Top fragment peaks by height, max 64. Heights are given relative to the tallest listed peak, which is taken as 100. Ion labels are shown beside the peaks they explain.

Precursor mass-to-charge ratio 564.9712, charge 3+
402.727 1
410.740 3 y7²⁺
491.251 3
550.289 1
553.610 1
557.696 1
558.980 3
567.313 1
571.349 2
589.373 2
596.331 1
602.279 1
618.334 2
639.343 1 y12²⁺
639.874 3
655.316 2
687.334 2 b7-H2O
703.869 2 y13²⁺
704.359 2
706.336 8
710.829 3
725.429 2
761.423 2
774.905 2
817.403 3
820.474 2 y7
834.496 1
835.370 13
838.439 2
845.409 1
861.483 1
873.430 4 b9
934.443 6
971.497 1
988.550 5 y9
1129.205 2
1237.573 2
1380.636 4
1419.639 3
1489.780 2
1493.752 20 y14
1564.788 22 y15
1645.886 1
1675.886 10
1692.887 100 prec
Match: KASESTTPAPPTPRPR
Match confidence: 90%
Also possible: none
Modified residues: none
Precursor error: -2.2 ppm
Intensity explained: 64%
Bonds covered: 6 of 15
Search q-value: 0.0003

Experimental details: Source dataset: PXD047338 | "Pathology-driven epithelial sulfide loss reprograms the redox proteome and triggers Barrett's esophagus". Material from Homo sapiens was analysed. The sample: material: esophageal biopsy. The proteins were cleaved with trypsin. Mass spectrometer: timsTOF Pro 2.